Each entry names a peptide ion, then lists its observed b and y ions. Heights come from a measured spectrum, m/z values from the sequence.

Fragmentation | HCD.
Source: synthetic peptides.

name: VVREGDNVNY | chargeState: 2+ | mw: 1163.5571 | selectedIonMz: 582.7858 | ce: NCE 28
[182.081, 29] (y1)
[199.144, 7] (b2)
[296.124, 41] (y2)
[355.245, 7] (b3)
[385.693, 16] (b7(2+))
[435.227, 15] (b8(2+))
[492.249, 9] (b9(2+))
[656.336, 15] (b6)
[770.379, 86] (b7)
[869.448, 100] (b8)
[966.428, 9] (y8)
[983.490, 36] (b9)

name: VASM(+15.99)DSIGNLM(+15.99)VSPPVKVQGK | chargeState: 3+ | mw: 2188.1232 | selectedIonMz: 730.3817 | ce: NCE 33
[147.113, 5] (y1)
[171.113, 27] (b2)
[204.134, 12] (y2)
[258.145, 9] (b3)
[332.193, 11] (y3)
[378.242, 8] (y7(2+))
[405.180, 2] (b4)
[426.769, 39] (y8(2+))
[431.261, 13] (y4)
[470.285, 11] (y9(2+))
[519.819, 2] (y10(2+))
[520.207, 5] (b5)
[559.356, 14] (y5)
[593.337, 4] (y11(2+))
[607.239, 3] (b6)
[649.879, 6] (y12(2+))
[658.425, 4] (y6)
[706.900, 3] (y13(2+))
[720.323, 5] (b7)
[735.411, 14] (y14(2+))
[755.477, 26] (y7)
[777.345, 3] (b8)
[791.953, 6] (y15(2+))
[852.530, 100] (y8)
[891.388, 13] (b9)
[892.982, 7] (y17(2+))
[939.562, 37] (y9)
[966.500, 2] (y18(2+))
[1004.472, 8] (b10)
[1038.631, 18] (y10)
[1185.666, 5] (y11)
[1298.750, 2] (y12)
[1469.814, 2] (y14)

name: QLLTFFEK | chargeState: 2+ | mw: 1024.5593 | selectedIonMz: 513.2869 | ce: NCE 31
[147.113, 34] (y1)
[242.150, 18] (b2)
[276.155, 27] (y2)
[336.174, 4] (y5(2+))
[355.234, 6] (b3)
[392.716, 8] (y6(2+))
[423.224, 46] (y3)
[570.292, 66] (y4)
[671.340, 100] (y5)
[784.424, 81] (y6)
[897.508, 8] (y7)

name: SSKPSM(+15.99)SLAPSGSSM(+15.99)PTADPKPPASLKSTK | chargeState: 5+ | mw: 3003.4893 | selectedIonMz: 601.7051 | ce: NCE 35
[147.113, 10] (y1)
[175.071, 6] (b2)
[244.129, 1] (b5(2+))
[248.160, 7] (y2)
[303.166, 4] (b3)
[317.647, 3] (b6(2+))
[335.193, 10] (y3)
[361.163, 6] (b7(2+))
[385.236, 8] (y11(3+))
[416.250, 10] (y8(2+))
[417.705, 3] (b8(2+))
[453.223, 4] (b9(2+))
[463.287, 4] (y4)
[464.777, 100] (y9(2+))
[513.291, 5] (y15(3+))
[528.824, 5] (y10(2+))
[573.777, 1] (b12(2+))
[577.351, 32] (y11(2+))
[634.286, 6] (b6)
[634.864, 1] (y12(2+))
[663.404, 4] (y6)
[668.342, 2] (y20(3+))
[670.383, 4] (y13(2+))
[700.693, 10] (y21(3+))
[720.906, 4] (y14(2+))
[721.319, 16] (b7)
[734.441, 4] (y7)
[769.433, 31] (y15(2+))
[781.372, 2] (b24(3+))
[810.382, 3] (b25(3+))
[831.493, 19] (y8)
[834.403, 6] (b8)
[842.951, 2] (y16(2+))
[886.467, 2] (y17(2+))
[905.440, 11] (b9)
[928.546, 59] (y9)
[958.493, 2] (y19(2+))
[1002.009, 2] (y20(2+))
[1153.694, 13] (y11)
[1537.858, 1] (y15)

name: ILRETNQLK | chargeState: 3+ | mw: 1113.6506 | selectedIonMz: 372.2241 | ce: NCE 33
[147.113, 73] (y1)
[227.175, 3] (b2)
[260.197, 28] (y2)
[388.255, 5] (y3)
[444.749, 21] (y7(2+))
[501.291, 100] (y8(2+))
[502.298, 16] (y4)
[603.346, 4] (y5)
[613.367, 7] (b5)
[727.410, 9] (b6)
[732.389, 10] (y6)
[855.468, 31] (b7)

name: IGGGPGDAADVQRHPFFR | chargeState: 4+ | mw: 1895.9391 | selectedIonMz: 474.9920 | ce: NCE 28
[171.113, 8] (b2)
[175.119, 1] (y1)
[228.134, 2] (b3)
[283.658, 6] (y4(2+))
[285.156, 2] (b4)
[362.870, 1] (y8(3+))
[430.238, 2] (y6(2+))
[448.570, 4] (y11(3+))
[469.256, 1] (y3)
[486.913, 2] (y12(3+))
[494.267, 2] (y7(2+))
[505.920, 3] (y13(3+))
[538.271, 100] (y14(3+))
[543.801, 16] (y8(2+))
[554.257, 2] (b7)
[557.278, 41] (y15(3+))
[566.309, 5] (y4)
[576.285, 10] (y16(3+))
[595.292, 22] (y17(3+))
[601.315, 10] (y9(2+))
[636.833, 23] (y10(2+))
[672.352, 39] (y11(2+))
[703.367, 2] (y5)
[729.865, 28] (y12(2+))
[758.376, 55] (y13(2+))
[806.903, 16] (y14(2+))
[835.413, 4] (y15(2+))

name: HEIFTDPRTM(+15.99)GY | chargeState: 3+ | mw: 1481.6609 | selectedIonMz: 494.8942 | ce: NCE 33
[182.081, 100] (y1)
[239.103, 18] (y2)
[267.109, 78] (b2)
[370.673, 13] (y6(2+))
[380.193, 56] (b3)
[527.261, 31] (b4)
[622.790, 6] (b10(2+))
[628.309, 6] (b5)
[651.301, 5] (b11(2+))
[740.340, 46] (y6)
[743.336, 52] (b6)

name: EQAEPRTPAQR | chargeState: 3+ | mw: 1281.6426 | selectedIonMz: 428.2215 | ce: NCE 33
[175.119, 7] (y1)
[236.137, 1] (y4(2+))
[258.108, 1] (b2)
[303.178, 1] (y2)
[329.146, 1] (b3)
[364.712, 2] (y6(2+))
[374.215, 2] (y3)
[413.238, 100] (y7(2+))
[471.267, 8] (y4)
[477.759, 8] (y8(2+))
[513.278, 40] (y9(2+))
[572.315, 4] (y5)
[577.307, 3] (y10(2+))

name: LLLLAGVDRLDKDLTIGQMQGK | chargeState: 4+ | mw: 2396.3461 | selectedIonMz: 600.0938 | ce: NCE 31
[147.113, 5] (y1)
[204.134, 10] (y2)
[227.175, 100] (b2)
[332.193, 7] (y3)
[340.259, 16] (b3)
[381.202, 2] (y7(2+))
[453.344, 1] (b4)
[463.233, 8] (y4)
[524.381, 1] (b5)
[591.292, 5] (y5)
[609.829, 4] (y11(2+))
[625.332, 9] (y17(3+))
[648.313, 53] (y6)
[649.011, 26] (y18(3+))
[686.705, 42] (y19(3+))
[689.394, 1] (b19(3+))
[711.919, 1] (b13(2+))
[724.400, 48] (y20(3+))
[761.397, 27] (y7)
[762.095, 6] (y21(3+))
[801.935, 6] (y14(2+))
[859.449, 5] (y15(2+))
[862.445, 26] (y8)
[908.983, 5] (y16(2+))
[937.494, 24] (y17(2+))
[973.012, 68] (y18(2+))
[975.529, 10] (y9)
[1029.554, 16] (y19(2+))
[1086.096, 1] (y20(2+))
[1090.556, 5] (y10)
[1218.651, 2] (y11)

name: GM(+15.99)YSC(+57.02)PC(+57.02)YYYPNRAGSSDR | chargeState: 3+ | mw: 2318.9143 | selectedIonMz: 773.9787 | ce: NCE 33
[175.119, 17] (y1)
[205.064, 25] (b2)
[368.127, 6] (b3)
[455.159, 3] (b4)
[480.236, 10] (y9(2+))
[561.768, 8] (y10(2+))
[592.269, 2] (y6)
[615.190, 1] (b5)
[643.300, 10] (y11(2+))
[724.831, 8] (y12(2+))
[804.847, 7] (y13(2+))
[853.373, 100] (y14(2+))
[933.388, 31] (y15(2+))
[976.904, 40] (y16(2+))
[1058.436, 40] (y17(2+))

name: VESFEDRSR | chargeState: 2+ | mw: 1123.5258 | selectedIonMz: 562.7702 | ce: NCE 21
[175.119, 3] (y1)
[229.118, 11] (b2)
[418.252, 37] (y3)
[448.715, 100] (y7(2+))
[513.236, 3] (y8(2+))
[533.279, 8] (y4)
[592.261, 3] (b5)
[707.288, 21] (b6)
[950.421, 3] (b8)

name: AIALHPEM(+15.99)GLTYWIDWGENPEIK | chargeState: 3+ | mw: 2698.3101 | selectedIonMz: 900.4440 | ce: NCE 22
[147.113, 21] (y1)
[260.197, 6] (y2)
[486.292, 45] (y4)
[575.800, 5] (b11(2+))
[600.335, 17] (y5)
[600.798, 13] (y10(2+))
[657.332, 13] (b12(2+))
[693.838, 23] (y11(2+))
[729.378, 14] (y6)
[750.371, 67] (b13(2+))
[775.370, 11] (y12(2+))
[786.399, 62] (y7)
[806.913, 32] (b14(2+))
[864.427, 26] (b15(2+))
[879.439, 4] (b8)
[957.466, 29] (b16(2+))
[972.479, 40] (y8)
[985.977, 6] (b17(2+))
[1049.545, 6] (b10)
[1087.505, 100] (y9)
[1107.520, 17] (b19(2+))
[1150.593, 18] (b11)
[1200.589, 38] (y10)
[1220.568, 6] (b21(2+))
[1277.110, 11] (b22(2+))
[1313.656, 41] (b12)
[1314.644, 19] (y22(2+))
[1386.669, 16] (y11)
[1499.735, 13] (b13)
[1727.846, 4] (b15)